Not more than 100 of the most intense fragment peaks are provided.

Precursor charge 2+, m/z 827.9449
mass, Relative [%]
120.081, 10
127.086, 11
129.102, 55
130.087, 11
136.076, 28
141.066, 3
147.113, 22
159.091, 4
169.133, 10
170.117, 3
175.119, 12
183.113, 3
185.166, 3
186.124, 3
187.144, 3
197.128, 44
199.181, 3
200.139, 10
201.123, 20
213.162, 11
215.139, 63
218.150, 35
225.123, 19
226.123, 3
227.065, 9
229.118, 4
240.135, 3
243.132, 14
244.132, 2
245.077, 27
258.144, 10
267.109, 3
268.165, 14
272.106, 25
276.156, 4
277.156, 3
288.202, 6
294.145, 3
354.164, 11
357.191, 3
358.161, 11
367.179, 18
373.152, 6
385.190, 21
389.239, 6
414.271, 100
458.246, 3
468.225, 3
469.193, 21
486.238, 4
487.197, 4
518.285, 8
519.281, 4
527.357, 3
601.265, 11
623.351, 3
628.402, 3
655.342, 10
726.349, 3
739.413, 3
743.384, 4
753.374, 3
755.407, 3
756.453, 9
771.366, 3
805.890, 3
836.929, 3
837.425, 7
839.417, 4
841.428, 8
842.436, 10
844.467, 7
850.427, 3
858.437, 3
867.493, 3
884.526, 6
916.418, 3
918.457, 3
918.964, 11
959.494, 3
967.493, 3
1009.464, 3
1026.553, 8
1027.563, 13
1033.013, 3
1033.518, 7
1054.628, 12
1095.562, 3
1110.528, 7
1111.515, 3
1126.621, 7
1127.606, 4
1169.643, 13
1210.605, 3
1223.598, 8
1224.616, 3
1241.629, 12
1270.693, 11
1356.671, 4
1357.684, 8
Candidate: C[Pyro-carbamidomethyl]KITDGLQQTIPVAK
Posterior probability: 75%
Other candidates: something else - 25%
Observed mass: 1653.875 Da
Ions assigned: 129.102 y1-H2O | 130.087 y1-NH3 | 147.113 y1 | 200.139 y2-H2O | 201.123 y2-NH3 | 218.150 y2 | 268.165 internal PVA | 272.106 b2 | 357.191 a3 | 367.179 b3-H2O | 385.190 b3 | 414.271 y4 | 458.246 a4 | 468.225 b4-H2O | 486.238 b4 | 527.357 y5 | 601.265 b5 | 628.402 y6 | 756.453 y7 | 771.366 b7 | 867.493 y8-NH3 | 884.526 y8 | 1009.464 b9-H2O | 1054.628 y10 | 1110.528 b10-H2O | 1111.515 b10-NH3 | 1169.643 y11 | 1223.598 b11-H2O | 1241.629 b11 | 1270.693 y12

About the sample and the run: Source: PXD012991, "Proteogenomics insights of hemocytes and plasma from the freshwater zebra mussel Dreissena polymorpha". This one is from Dreissena polymorpha. The digestion used trypsin. Spectrometer: Q Exactive.